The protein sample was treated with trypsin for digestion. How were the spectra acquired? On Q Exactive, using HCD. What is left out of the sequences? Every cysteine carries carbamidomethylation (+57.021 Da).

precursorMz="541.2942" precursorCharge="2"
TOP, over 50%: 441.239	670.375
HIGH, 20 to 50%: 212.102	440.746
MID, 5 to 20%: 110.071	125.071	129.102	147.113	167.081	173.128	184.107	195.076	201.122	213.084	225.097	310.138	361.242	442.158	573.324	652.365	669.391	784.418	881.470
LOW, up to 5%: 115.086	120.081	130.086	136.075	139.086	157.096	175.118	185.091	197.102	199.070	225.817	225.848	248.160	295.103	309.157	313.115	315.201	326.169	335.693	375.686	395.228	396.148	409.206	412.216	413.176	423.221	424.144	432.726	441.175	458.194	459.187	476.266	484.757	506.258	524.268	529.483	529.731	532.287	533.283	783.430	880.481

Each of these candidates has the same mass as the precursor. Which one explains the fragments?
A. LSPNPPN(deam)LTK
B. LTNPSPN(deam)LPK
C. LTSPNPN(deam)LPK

The peptide is LSPNPPN(deam)LTK (A).

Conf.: secure, 99%
Fragment matches: 147.113 (y_1+), 248.160 (y_2+), 361.242 (y_3+), 476.266 (y_4+), 573.324 (y_5+), 670.375 (y_6+), 335.693 (y_6++), 784.418 (y_7+), 881.470 (y_8+), 441.239 (y_8++), 484.757 (y_9++), 201.122 (b_2+), 412.216 (b_4+), 129.102 (y_1-H2O+), 130.086 (y_1-NH3+), 652.365 (y_6-H2O+), 432.726 (y_8-NH3++), 173.128 (a_2+), 532.287 (precursor-H2O++), 157.096 (internal-SP-CO), 167.081 (internal-SP-H2O), 184.107 (internal-PN-CO), 185.091 (internal-SP), 212.102 (internal-PN), 309.157 (internal-PNP), 310.138 (internal-PPN(deam)), 326.169 (internal-PN(deam)L), 423.221 (internal-PPN(deam)L), 524.268 (internal-PPN(deam)LT)